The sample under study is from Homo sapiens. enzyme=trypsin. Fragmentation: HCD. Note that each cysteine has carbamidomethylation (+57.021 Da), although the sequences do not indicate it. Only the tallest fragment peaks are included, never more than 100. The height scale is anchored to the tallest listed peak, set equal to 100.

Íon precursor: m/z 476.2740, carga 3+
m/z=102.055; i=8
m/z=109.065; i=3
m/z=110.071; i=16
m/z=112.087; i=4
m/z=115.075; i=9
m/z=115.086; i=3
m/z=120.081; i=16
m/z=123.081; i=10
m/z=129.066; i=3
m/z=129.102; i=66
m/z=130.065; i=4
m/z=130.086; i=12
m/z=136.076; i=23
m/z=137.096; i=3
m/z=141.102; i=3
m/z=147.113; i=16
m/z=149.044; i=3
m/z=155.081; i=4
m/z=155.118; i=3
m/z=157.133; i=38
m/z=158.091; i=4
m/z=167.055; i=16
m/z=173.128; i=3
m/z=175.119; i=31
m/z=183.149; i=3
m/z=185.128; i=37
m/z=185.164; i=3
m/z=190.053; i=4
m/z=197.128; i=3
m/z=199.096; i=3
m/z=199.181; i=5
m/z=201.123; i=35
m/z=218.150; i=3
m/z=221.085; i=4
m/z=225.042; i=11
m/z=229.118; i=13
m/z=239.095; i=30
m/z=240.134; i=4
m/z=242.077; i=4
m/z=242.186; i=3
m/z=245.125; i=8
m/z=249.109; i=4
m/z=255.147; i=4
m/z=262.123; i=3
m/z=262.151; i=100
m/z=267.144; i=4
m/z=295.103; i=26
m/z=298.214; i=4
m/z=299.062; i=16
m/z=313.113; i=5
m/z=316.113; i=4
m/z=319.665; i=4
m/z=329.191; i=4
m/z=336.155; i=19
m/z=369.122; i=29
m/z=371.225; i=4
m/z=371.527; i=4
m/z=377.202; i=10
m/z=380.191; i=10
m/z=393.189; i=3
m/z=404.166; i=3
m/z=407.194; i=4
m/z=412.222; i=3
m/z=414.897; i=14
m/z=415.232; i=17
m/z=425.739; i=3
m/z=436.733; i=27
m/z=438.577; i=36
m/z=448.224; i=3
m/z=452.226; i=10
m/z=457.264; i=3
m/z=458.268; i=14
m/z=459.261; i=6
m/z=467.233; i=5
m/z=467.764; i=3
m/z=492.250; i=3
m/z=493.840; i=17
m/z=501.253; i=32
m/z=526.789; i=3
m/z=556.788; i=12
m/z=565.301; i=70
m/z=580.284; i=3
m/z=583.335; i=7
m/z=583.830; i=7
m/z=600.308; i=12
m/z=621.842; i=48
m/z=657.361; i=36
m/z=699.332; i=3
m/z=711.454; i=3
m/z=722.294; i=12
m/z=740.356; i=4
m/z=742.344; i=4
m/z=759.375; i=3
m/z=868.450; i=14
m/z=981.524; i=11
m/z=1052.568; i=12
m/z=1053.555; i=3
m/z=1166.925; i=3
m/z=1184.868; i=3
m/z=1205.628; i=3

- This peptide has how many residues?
  12 amino acid residues.

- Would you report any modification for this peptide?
  No modification to report.

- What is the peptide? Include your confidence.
  - IAIKEIPERDSR: secure

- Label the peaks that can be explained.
  262.151 y(2), 565.301 y(9)++, 621.842 y(10)++, 157.133 a(2), 185.128 b(2), 657.361 y(11)++, 438.577 y(11)+++, 501.253 y(8)++, 175.119 y(1), 436.733 y(7)++, 415.232 y(10)+++ isotope, 414.897 y(10)+++, 556.788 y(9)-NH3++, 377.202 y(9)+++, 380.191 y(6)++, 245.125 y(2)-NH3, 102.055 imm. E, 583.335 b(10)++, 112.087 imm. R-NH3, 158.091 y(1)-NH3, 267.144 y(4)++, 298.214 b(3), 742.344 y(6)-NH3, 492.250 y(8)-H2O++, 759.375 y(6)